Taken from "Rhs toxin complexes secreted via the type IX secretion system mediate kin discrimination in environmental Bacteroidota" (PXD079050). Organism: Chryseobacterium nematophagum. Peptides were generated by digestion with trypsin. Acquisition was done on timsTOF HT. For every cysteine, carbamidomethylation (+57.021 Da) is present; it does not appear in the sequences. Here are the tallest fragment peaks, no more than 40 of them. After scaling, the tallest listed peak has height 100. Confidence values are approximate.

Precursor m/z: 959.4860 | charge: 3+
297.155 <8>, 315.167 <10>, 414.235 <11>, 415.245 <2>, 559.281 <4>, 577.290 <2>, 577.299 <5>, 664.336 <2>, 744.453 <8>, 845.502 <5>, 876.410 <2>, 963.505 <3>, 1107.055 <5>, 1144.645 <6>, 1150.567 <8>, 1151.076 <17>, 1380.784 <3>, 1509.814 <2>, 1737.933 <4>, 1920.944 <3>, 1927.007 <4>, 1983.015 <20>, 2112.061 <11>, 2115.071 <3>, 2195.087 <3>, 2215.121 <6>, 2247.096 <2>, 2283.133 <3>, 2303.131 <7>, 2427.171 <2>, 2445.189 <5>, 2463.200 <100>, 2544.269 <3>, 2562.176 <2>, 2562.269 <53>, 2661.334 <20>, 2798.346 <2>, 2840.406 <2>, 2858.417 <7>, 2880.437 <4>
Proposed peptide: NTVVYSTEGGMDIEHVAEVTPHLIHK
Match confidence: near certain
Elemental formula: C126H198N34O41S
Calculated monoisotopic mass: 2875.4174 Da
Precursor error: +6.5 ppm
Cleavages seen: 14 of 25
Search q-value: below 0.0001
Protein: Succinate--CoA ligase [ADP-forming] subunit beta (sucC, A0A3M7L5H1)
Protein positions: 130-155
Precursor neutral mass: 2875.436 Da
Ion assignments:
ion	m/z
y6+	744.453
y7+	845.502
y10+	1144.645
y12+	1380.784
y13+	1509.814
y15+	1737.933
y17++	963.505
y18+	1983.015
y19+	2112.061
y20++	1107.055
y21++	1150.567
y22+	2463.200
y23+	2562.269
y24+	2661.334
b3+	315.167
b4+	414.235
b5+	577.299
b6+	664.336
y20-H2O+	2195.087
y22-H2O+	2445.189
y23-H2O+	2544.269
b3-H2O+	297.155
b8-H2O+	876.410
y21++ iso1	1151.076